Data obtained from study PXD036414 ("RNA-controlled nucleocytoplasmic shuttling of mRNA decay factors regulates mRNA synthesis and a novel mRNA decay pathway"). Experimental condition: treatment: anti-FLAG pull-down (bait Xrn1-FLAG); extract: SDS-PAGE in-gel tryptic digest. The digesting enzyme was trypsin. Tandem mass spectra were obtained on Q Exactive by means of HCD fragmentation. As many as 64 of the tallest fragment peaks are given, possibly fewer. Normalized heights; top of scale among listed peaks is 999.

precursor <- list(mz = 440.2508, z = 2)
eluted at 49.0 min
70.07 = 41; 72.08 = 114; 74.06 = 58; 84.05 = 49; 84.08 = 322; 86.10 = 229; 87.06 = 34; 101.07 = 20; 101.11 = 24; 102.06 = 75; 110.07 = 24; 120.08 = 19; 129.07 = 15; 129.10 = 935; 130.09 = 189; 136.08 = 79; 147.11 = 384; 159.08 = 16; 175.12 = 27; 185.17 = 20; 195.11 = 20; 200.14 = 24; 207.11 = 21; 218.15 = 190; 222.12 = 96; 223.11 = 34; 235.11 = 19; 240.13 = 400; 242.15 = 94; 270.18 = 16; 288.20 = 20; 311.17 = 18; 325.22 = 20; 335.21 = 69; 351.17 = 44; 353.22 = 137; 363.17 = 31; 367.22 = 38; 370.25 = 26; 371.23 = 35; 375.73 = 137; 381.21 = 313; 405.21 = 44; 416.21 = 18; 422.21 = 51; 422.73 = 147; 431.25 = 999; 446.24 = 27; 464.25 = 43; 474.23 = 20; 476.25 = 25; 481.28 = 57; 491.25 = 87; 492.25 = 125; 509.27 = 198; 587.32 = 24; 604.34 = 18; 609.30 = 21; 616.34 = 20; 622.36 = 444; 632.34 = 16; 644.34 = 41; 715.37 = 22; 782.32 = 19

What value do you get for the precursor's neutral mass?
In daltons, 878.487, from (m/z − 1.00728) × 2.

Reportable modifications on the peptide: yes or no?
Nope.

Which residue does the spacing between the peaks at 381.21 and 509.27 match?
The match is glutamine (Q): gap 128.06, residue mass 128.06.

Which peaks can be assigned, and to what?
y1 = 147.11; y2 = 218.15; y3 = 381.21; y4 = 509.27; y5 = 622.36; y6^2+ = 375.73; b3 = 371.23; y1-H2O = 129.10; y1-NH3 = 130.09; y2-H2O = 200.14; y4-NH3 = 492.25; y6-NH3^2+ = 367.22; b2-H2O = 240.13; b3-H2O = 353.22; b4-H2O = 481.28; b5-H2O = 644.34; b6-H2O = 715.37; a1 = 102.06; precursor-H2O^2+ = 431.25; int. YA-CO = 207.11; int. YA = 235.11; int. LQ = 242.15; int. QYA = 363.17; int. KLQ = 370.25; int. LQY = 405.21; int. LQYA = 476.25; immonium E-H2O = 84.05; immonium K-NH3 = 84.08; immonium L/I = 86.10; immonium Q = 101.07; immonium K = 101.11; immonium Y = 136.08

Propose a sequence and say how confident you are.
1. EKLQYAK	99%